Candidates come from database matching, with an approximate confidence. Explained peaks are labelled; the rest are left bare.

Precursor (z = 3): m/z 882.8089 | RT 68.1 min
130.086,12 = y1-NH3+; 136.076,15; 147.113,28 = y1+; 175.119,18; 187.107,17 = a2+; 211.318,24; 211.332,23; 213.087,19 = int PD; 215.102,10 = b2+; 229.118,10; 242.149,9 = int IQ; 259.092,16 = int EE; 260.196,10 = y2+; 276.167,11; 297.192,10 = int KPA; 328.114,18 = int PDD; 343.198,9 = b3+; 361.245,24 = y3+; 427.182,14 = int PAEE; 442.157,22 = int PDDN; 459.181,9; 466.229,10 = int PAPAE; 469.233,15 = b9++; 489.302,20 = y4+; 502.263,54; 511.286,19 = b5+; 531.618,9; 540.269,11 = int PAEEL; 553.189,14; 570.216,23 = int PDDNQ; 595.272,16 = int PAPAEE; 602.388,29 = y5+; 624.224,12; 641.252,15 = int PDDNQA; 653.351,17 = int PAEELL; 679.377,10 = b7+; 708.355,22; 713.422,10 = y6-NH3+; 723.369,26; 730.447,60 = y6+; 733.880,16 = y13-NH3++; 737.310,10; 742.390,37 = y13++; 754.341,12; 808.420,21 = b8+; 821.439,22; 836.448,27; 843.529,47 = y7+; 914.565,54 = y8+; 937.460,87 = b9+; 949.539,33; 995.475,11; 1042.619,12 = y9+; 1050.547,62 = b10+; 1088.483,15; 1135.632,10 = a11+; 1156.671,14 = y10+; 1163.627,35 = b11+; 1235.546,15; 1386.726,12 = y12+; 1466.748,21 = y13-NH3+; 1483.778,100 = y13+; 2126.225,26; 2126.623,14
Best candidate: DVKPAPAEELLPDDNQAIQLQTLK, probability 99%
Modifications: none
Chemical formula: C116H192N30O40
Theoretical neutral mass: 2645.3912 Da
Explained intensity: 70%
Cleavages seen: 19 of 23
Protein match: Ras-responsive element-binding protein 1 (Rreb1, Q3UH06)
Residues: 372-395
Measured neutral mass: 2645.405 Da
Order taken from the database: D1-V2, P4-A5, P6-A7

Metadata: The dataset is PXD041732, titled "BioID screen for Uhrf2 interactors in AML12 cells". Organism(s): Mus musculus. Conditions of this sample: strain: AML12; material: hepatocyte cell line cells; genotype: doxycycline-inducible Uhrf2-BioID; treatment: doxycycline + MG-132; dose: doxycycline 10 ug/ml, MG-132 5 uM; medium: DMEM, 10% FBS, 1% penicillin/streptomycin, 50 uM biotin; extract: streptavidin pull-down of biotinylated proteins. The protease here was trypsin. The instrument used was Q Exactive HF.